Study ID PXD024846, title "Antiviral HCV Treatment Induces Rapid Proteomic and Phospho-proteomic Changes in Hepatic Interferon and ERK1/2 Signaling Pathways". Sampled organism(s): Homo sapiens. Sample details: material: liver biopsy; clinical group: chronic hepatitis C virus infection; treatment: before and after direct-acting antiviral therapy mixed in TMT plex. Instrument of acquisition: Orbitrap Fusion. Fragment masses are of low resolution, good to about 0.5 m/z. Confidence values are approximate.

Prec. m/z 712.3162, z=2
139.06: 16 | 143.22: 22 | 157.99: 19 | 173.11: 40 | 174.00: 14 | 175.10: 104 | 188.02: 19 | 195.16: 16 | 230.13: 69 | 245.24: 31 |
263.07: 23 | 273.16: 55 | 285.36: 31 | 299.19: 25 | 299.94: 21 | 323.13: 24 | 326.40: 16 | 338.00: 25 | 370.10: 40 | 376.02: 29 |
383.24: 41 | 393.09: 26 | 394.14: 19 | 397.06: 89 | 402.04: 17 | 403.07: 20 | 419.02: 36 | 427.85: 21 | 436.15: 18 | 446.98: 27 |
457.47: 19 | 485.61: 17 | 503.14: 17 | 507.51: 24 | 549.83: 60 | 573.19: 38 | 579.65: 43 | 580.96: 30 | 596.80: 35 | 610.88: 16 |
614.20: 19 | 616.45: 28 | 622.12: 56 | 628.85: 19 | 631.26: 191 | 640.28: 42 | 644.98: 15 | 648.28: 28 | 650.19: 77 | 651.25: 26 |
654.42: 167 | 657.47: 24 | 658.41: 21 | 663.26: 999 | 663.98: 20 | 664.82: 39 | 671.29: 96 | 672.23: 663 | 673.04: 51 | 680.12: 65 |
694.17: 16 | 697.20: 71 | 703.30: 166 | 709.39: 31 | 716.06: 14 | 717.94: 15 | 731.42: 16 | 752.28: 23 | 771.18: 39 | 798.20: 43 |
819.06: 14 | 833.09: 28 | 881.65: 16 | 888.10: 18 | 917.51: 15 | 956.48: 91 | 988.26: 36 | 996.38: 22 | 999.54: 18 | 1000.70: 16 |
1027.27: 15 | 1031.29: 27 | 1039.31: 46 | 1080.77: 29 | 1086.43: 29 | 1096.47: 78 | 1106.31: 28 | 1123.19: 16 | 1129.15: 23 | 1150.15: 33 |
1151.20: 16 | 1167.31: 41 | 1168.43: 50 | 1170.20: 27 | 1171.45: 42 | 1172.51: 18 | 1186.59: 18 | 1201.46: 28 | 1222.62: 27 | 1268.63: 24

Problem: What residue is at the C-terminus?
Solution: Residue: arginine (R).

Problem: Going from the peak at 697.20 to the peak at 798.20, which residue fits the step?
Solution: Difference 101.00, in line with threonine (T) (residue mass 101.05).

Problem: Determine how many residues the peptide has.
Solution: A total of 12 residues.

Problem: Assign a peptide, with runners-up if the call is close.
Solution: [TMT6plex]-S[Phospho]ASATSSSSSSR (0.99)

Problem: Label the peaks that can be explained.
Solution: 175.10 y1 | 697.20 y7 | 798.20 y8 | 956.48 y10 | 397.06 b1 | 988.26 b8 | 419.02 y4-NH3 | 680.12 y7-NH3 | 370.10 b2-H3PO4 | 663.26 p-H3PO4++ | 703.30 p-H2O++